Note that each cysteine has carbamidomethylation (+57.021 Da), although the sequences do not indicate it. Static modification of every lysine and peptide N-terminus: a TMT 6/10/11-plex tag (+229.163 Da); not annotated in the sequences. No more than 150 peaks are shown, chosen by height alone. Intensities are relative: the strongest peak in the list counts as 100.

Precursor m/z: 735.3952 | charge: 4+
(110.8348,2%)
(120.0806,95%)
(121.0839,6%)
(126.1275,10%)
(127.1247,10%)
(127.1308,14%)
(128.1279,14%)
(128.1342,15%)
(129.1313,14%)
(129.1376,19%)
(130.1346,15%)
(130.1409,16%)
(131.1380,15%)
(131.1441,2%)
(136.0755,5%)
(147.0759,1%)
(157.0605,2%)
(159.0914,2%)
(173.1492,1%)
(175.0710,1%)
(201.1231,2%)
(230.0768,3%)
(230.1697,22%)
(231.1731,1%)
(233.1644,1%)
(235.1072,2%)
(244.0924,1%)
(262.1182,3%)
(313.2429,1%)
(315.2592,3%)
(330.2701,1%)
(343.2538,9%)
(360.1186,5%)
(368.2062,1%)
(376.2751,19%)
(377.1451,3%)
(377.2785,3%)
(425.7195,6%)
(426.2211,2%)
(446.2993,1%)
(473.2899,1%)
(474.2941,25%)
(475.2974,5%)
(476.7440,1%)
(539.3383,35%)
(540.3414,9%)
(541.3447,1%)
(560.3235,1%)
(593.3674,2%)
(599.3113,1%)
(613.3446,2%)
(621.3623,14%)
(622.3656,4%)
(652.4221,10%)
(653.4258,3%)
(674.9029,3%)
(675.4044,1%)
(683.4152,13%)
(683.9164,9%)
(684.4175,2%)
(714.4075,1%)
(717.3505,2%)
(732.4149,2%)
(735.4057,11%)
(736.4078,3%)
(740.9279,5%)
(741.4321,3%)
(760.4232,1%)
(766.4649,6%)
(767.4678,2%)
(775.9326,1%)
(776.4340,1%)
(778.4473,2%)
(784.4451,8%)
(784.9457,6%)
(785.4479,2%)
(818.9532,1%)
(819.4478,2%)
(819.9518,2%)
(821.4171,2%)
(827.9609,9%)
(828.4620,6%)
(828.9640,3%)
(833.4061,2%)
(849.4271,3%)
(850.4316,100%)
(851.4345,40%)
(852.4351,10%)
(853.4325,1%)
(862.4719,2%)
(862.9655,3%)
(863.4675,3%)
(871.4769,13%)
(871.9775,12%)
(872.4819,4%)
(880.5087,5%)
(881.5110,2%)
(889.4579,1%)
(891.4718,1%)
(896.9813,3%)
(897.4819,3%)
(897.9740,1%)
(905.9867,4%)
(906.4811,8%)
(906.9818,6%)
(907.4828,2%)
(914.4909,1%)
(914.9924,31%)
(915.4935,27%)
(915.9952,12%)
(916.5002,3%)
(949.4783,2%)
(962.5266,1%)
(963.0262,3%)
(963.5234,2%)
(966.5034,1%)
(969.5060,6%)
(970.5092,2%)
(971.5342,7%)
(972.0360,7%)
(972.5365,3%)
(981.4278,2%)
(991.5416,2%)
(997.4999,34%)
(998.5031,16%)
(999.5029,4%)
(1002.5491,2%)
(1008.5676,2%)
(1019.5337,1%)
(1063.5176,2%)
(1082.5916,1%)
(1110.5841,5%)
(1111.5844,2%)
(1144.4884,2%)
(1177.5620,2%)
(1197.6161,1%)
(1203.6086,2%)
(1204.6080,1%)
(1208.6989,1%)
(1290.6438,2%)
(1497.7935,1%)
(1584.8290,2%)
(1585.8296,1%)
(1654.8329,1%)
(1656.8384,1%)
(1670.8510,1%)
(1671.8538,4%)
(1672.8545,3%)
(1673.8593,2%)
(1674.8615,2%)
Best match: LMFNDFLSSSSDKQNNLYK
Certainty: near certain, 99%
Alternative assignments: n/a
Modifications: only the fixed ones | Error: +0.1 ppm | Bonds covered: 17 of 18 | Source protein: Hydroxymethylglutaryl-CoA synthase, mitochondrial (Hmgcs2, P54869) | Residues: 315-333 | Residues whose order the peaks leave open: N4-D5
Peak identities:
120.08,imm(F)
121.08,imm(F) 13C
126.13,reporter
127.12,reporter
127.13,reporter
128.13,reporter
128.13,reporter
129.13,reporter
129.14,reporter
130.13,reporter
130.14,reporter
131.14,reporter
131.14,reporter
136.08,imm(Y)
147.08,int(SS-CO)
157.06,int(SS-H2O)
175.07,int(SS)
201.12,int(LS)
230.08,int(ND)
230.17,tag ion
231.17,tag ion 13C
262.12,int(FN)
315.26,a1
343.25,b1
376.28,y1
377.15,int(FND)
377.28,y1 13C
446.30,a2
473.29,int(DK)
474.29,b2
475.30,b2 13C
539.34,y2
540.34,y2 13C
541.34,y2 13C2
560.32,int(SDK)
593.37,a3
621.36,b3
622.37,b3 13C
652.42,y3
653.43,y3 13C
674.90,y7-NH3++
675.40,y7-NH3++ 13C
683.42,y7++
683.92,y7++ 13C
684.42,y7++ 13C2
714.41,int(KQNN)
732.41,y8-NH3++
740.93,y8++
741.43,y8++ 13C
766.46,y4
767.47,y4 13C
775.93,y9-NH3++
776.43,y9-NH3++ 13C
784.45,y9++
784.95,y9++ 13C
785.45,y9++ 13C2
818.95,y10-H2O++
819.45,y10-NH3++
819.95,y10-NH3++ 13C
827.96,y10++
828.46,y10++ 13C
828.96,y10++ 13C2
833.41,b5-NH3
850.43,b5
851.43,b5 13C
852.44,b5 13C2
853.43,b5 13C3
862.47,y11-H2O++
862.97,y11-NH3++
863.47,y11-NH3++ 13C
871.48,y11++
871.98,y11++ 13C
872.48,y11++ 13C2
880.51,y5
881.51,y5 13C
905.99,y12-H2O++
906.48,y12-NH3++
906.98,y12-NH3++ 13C
907.48,y12-NH3++ 13C2
914.99,y12++
915.49,y12++ 13C
916.00,y12++ 13C2
916.50,y12++ 13C3
962.53,y13-H2O++
963.03,y13-NH3++
963.52,y13-NH3++ 13C
969.51,a6
970.51,a6 13C
971.53,y13++
972.04,y13++ 13C
972.54,y13++ 13C2
991.54,y6-NH3
997.50,b6
998.50,b6 13C
999.50,b6 13C2
1008.57,y6
1082.59,a7
1110.58,b7
1111.58,b7 13C
1197.62,b8

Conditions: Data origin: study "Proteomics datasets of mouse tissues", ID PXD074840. Origin (species): Mus musculus. Conditions of this sample: strain: C57BL/6N; sex: male and female mixed in TMT set. Digestion of the proteins employed trypsin. Instrument used: Orbitrap Exploris 240. Fragmentation used: HCD.